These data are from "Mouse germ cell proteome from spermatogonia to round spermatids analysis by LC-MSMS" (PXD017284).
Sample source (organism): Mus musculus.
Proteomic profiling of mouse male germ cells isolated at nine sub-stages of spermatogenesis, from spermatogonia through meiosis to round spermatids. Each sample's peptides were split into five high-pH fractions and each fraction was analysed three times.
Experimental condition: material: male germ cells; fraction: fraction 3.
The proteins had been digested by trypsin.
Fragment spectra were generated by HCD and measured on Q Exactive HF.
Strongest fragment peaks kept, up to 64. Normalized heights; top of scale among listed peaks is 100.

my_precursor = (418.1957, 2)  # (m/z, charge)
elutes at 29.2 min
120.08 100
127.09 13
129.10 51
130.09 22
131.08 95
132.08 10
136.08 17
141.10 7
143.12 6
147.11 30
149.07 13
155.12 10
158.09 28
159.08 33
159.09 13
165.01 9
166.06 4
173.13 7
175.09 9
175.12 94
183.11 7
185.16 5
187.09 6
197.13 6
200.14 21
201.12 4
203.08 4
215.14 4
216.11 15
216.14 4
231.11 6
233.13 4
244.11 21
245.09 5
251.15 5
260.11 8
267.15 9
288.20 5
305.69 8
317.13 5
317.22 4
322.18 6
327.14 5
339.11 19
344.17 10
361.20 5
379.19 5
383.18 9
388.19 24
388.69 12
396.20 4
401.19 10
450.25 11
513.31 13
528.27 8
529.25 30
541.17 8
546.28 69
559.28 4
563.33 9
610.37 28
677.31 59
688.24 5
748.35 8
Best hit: SAMQGWR - 0.98
Chemical formula: C35H54N12O10S
Explained intensity: 43%
Bond coverage: 5 of 6
Taxon: Mus musculus
Cleavage: one end was not made by the enzyme
Matched peaks:
| m/z | ion |
|---|---|
| 175.12 | y1 +R |
| 361.20 | y2 +W |
| 546.28 | y4 +QG |
| 748.35 | y6 +AM |
| 159.08 | b2 +SA |
| 158.09 | y1-17 |
| 344.17 | y2-17 |
| 401.19 | y3-17 |
| 528.27 | y4-18 |
| 529.25 | y4-17 |
| 131.08 | a2 |
| 175.09 | internal-AM-28 |
| 203.08 | internal-AM |
| 216.11 | internal-GW-28 |
| 244.11 | internal-GW |
| 260.11 | internal-MQ |
| 317.13 | internal-MQG |
| 159.09 | imm. W |